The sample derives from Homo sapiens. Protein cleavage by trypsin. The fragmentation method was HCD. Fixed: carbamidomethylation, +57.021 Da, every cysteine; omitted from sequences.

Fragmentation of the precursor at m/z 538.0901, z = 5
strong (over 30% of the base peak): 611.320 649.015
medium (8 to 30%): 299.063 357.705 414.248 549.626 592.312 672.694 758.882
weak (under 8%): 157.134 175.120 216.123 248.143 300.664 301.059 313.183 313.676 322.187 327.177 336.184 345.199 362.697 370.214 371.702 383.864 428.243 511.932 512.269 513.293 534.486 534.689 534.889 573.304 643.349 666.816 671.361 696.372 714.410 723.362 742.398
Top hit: GRNKGSAALGGALALAERSSREGSSQR - 90%
Modified residues: none; Chemical formula: C107H188N42O39; Explained intensity: 80%; Protein match: Mitotic-spindle organizing protein 2B (MZT2B, Q6NZ67); Protein positions: 107-133; Taxon: Homo sapiens
Identified fragments: y1 at 175.12 | y10^3+ at 383.86 | y14^3+ at 511.93 | y15^3+ at 549.63 | y16^3+ at 573.30 | y17^3+ at 592.31 | y18^3+ at 611.32 | y19^3+ at 649.02 | y20^3+ at 672.69 | y21^3+ at 696.37 | b5 at 513.29 | b6^2+ at 300.66 | b7 at 671.36 | b7^2+ at 336.18 | b8 at 742.40 | b8^2+ at 371.70 | b9^2+ at 428.24 | y12-NH3^2+ at 666.82 | y13-NH3^2+ at 723.36 | y14-NH3^2+ at 758.88 | b5-H2O^2+ at 248.14 | b7-H2O^2+ at 327.18 | b8-H2O^2+ at 362.70 | b12-NH3^2+ at 512.27 | precursor-H2O^5+ at 534.49 | precursor-NH3^5+ at 534.69 | precursor-NH3^5+ M+1 at 534.89